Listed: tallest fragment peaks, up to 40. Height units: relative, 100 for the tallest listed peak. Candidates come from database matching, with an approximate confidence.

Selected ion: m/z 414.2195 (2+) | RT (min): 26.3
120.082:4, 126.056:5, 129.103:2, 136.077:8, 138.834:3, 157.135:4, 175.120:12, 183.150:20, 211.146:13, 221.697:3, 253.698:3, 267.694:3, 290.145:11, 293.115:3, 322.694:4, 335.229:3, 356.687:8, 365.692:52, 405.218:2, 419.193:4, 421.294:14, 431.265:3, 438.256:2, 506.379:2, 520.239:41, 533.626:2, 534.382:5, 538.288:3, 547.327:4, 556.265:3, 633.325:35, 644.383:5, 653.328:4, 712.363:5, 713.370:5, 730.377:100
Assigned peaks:
mz,ion
175.120,y1
290.145,y2
419.193,y3
520.239,y4
633.325,y5
730.377,y6
365.692,y6^2+
538.288,b5
712.363,y6-18
356.687,y6-18^2+
405.218,precursor-18^2+
183.150,int. PL-28
211.146,int. PL
556.265,int. PLTED
Candidate sequences:
1) PPLTEDR: 0.99
PTMs: none; Calculated mass: 826.4185 Da; From protein: Ribosome-recycling factor (frr, A0A4P6HIY7); Location: 102-108; Measured neutral mass: 826.424 Da; Stretches of unproven order: none

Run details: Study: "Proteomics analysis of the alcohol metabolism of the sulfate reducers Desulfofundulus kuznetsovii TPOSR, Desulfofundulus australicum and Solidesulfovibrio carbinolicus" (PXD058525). Conditions of this sample: material: cells; genotype: wild type; treatment: electron donor: ethanol; dose: 20 mM; medium: sulfate basal medium with cobalt and vitamin B12; time: mid-exponential phase. The proteins were cleaved with trypsin. The spectra come from Orbitrap Exploris 480, and fragmentation was by HCD.